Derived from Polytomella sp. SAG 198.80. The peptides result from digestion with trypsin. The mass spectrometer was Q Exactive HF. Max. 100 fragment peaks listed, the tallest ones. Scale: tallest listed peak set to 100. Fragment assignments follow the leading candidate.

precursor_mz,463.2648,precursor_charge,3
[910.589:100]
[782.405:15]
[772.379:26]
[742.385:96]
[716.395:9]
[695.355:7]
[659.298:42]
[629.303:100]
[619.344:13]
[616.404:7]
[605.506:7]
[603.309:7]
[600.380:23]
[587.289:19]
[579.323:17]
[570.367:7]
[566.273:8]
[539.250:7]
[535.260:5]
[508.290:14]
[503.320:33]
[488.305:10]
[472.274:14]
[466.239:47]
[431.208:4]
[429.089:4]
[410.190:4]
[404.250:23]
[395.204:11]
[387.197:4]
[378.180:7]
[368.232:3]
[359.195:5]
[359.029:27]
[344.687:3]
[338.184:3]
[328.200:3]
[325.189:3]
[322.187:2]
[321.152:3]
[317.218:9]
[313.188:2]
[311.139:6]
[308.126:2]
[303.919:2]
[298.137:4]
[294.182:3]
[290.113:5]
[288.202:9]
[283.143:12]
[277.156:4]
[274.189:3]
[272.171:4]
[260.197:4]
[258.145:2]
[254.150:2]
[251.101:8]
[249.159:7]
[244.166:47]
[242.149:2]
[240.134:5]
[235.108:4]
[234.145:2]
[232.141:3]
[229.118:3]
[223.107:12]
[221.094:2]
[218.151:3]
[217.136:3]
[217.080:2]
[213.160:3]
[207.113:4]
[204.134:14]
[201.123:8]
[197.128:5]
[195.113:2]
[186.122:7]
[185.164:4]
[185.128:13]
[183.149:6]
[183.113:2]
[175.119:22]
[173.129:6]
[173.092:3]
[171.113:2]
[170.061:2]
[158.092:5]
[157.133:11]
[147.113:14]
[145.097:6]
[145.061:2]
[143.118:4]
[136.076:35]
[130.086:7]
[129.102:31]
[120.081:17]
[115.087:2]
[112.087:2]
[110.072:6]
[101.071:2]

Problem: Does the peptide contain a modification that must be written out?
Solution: The answer is no.

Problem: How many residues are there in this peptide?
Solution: It has 13 residues.

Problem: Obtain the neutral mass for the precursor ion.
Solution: From (m/z − 1.00728) × 3 we get 1386.773 Da.

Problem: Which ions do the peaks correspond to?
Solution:
mz,ion
101.071,imm Q
129.102,y1-H2O
130.086,y1-NH3
147.113,y1
183.113,b2-NH3
186.122,y2-H2O
204.134,y2
317.218,y3
321.152,b6-H2O^2+
328.200,b3
378.180,b7-NH3^2+
404.250,y4
503.320,y5
616.404,y6
659.298,b6
772.379,b7

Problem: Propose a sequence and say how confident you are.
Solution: KAQTDDLIVSIGK
Estimated confidence: 0.99

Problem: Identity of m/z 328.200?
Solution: m/z 328.200 represents b3, namely the first 3 residues (KAQ), charge 1+.

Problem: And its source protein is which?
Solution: Uncharacterized protein (PPAR00522_LOCUS20518, A0A7S0YRN1, Polytomella parva), residues 1192 to 1204.

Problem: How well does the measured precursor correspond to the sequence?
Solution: Computed m/z 463.2646, giving +0.5 ppm error.